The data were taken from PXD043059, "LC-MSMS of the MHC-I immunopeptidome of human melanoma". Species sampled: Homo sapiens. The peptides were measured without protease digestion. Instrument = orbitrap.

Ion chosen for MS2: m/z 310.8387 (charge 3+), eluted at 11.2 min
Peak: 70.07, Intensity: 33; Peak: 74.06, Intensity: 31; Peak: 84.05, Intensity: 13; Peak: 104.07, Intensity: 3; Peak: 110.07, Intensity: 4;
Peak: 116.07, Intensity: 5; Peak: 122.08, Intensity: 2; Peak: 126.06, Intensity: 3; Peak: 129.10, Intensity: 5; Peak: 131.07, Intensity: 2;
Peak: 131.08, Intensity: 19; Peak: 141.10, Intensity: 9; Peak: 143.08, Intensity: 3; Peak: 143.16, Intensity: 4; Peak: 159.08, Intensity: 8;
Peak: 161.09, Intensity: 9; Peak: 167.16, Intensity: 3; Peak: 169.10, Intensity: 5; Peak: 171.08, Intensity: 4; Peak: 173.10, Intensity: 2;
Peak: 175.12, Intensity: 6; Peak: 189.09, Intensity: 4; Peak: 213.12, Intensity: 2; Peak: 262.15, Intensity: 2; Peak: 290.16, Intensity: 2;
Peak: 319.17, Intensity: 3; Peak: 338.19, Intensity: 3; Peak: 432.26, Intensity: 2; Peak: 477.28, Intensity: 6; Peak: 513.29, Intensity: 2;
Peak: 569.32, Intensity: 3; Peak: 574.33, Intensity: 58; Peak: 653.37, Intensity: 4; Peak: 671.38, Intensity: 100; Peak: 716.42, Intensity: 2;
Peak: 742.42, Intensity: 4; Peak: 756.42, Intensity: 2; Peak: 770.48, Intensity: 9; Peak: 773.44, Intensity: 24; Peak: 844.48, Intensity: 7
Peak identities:
mz,ion
70.07,immonium P
74.06,a1
131.08,internal-SA-CO
141.10,internal-AP-CO
159.08,internal-SA
161.09,a2
169.10,internal-AP
171.08,b2-H2O
175.12,y1
189.09,b2
262.15,y2
477.28,y4
574.33,y5
653.37,y6-H2O
671.38,y6
742.42,y7
Sequence: TSAPPSKSR (confidence 99%)
Formula: C38H67N13O14
Theoretical neutral mass: 929.4930 Da
Precursor mass error: +1.3 ppm
Explained intensity: 73%
Residues whose order the peaks leave open: T1-S2, S6-K7